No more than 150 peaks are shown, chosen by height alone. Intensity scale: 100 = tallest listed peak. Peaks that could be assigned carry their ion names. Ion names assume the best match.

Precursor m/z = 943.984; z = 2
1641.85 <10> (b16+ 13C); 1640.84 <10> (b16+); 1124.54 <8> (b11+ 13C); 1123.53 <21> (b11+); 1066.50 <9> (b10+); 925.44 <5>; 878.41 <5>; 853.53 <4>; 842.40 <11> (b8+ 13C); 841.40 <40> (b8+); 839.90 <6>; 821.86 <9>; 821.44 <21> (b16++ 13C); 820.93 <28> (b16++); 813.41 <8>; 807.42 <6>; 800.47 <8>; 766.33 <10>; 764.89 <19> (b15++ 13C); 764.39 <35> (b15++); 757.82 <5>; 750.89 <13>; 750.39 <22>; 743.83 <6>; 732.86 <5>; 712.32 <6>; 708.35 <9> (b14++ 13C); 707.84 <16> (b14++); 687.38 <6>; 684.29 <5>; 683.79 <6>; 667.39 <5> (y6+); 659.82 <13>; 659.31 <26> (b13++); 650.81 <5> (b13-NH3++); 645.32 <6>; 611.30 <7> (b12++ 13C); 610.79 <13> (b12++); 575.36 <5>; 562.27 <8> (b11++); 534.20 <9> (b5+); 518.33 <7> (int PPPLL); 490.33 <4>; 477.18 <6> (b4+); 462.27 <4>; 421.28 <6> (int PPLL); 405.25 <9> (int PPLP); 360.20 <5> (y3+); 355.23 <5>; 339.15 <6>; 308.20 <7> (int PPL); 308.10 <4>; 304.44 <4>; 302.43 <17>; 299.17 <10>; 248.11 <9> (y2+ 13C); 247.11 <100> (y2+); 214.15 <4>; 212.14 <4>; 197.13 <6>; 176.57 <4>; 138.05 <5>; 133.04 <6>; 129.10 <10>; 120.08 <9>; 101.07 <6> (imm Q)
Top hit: DHSHGPPLPQGPPPLLPM (99%)
Modifications: none | Calculated monoisotopic mass: 1885.9509 Da | Explained intensity: 64% | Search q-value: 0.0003 | Protein: Histidine-rich glycoprotein (HRG, P04196) | Residues: 305-322 | Measured neutral mass: 1885.953 Da | Specificity: one end was not made by the enzyme

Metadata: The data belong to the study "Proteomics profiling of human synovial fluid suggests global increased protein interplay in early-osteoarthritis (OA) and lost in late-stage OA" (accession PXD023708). The specimen is from Homo sapiens. Recorded for this sample: material: synovial fluid; clinical group: knee osteoarthritis. Proteolysis was carried out with trypsin. Spectra were acquired by HCD fragmentation; the instrument was Q Exactive HF-X.